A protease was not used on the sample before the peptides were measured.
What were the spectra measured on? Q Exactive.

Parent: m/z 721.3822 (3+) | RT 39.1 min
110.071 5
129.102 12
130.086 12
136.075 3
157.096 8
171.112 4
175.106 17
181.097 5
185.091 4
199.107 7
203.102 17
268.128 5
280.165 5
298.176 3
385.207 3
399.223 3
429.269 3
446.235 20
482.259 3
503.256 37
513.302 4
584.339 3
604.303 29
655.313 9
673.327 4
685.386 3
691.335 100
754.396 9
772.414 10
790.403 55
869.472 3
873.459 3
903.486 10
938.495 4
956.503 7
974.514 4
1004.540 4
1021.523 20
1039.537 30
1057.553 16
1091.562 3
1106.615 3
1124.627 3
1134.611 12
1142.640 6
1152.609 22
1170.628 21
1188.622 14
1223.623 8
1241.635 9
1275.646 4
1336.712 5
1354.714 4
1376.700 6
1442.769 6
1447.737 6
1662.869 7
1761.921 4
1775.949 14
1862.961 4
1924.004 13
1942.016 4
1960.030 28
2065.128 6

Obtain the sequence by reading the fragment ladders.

For precursor m/z 721.3822 and charge 3+: neutral mass 2161.125 Da.

Stepping through the y ions from the C-terminus, beginning from water plus a proton (19.018):
y? 446.235: +427.217 = an unresolved gap
y? 503.256: +57.021 = G
y? 604.303: +101.047 = T
y? 691.335: +87.032 = S
y? 790.403: +99.068 = V
y? 903.486: +113.083 = L/I
y? 1004.540: +101.054 = T
y? 1091.562: +87.022 = S
y? 1188.622: +97.060 = P
y? 1275.646: +87.024 = S
y? 1376.700: +101.054 = T
y? 1447.737: +71.037 = A
y? 1662.869: +215.132 = maybe K + S; order not shown
y? 1761.921: +99.052 = V
y? 1862.961: +101.040 = T
y? 1960.030: +97.069 = P
Last y ion to MH+: 202.10 = possibly T + T

For the b series, read from the N-terminus and start from a proton (1.007):
b2 203.102: +202.095 = maybe A + M, or T + T; order not shown
b? 974.514: +771.412 = an unresolved gap

Partial sequence: [202.095 Da]PTV[215.132 Da]ATSPSTLVSTG[427.217 Da]. L = Leu or Ile.

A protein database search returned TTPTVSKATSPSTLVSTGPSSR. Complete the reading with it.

The gap of 202.095 is TT, calculated 202.095.
The gap of 215.132 is SK, calculated 215.127.
The gap of 427.217 is PSSR, calculated 427.218.
Its calculated mass is 2161.123 Da, and the precursor gives 2161.125.

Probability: 0.99
Fragment ions: 171.112 = TP-CO internal, 175.106 = a2, 181.097 = TP-H2O internal, 185.091 = b2-H2O, 199.107 = TP internal, 203.102 = b2, 280.165 = PTV-H2O internal, 298.176 = PTV internal, 385.207 = b8-NH3++, 399.223 = TPTV internal, 446.235 = y4, 482.259 = b5-H2O, 503.256 = y5, 513.302 = PTVSK internal, 584.339 = PTVSKA internal, 604.303 = y6, 673.327 = y7-H2O, 691.335 = y7, 790.403 = y8, 869.472 = b9-H2O, 903.486 = y9, 956.503 = b10-H2O, 974.514 = b10, 1004.540 = y10, 1091.562 = y11, 1188.622 = y12, 1241.635 = b13-H2O, 1275.646 = y13, 1354.714 = b14-H2O, 1376.700 = y14, 1447.737 = y15, 1662.869 = y17, 1761.921 = y18, 1862.961 = y19, 1942.016 = y20-H2O, 1960.030 = y20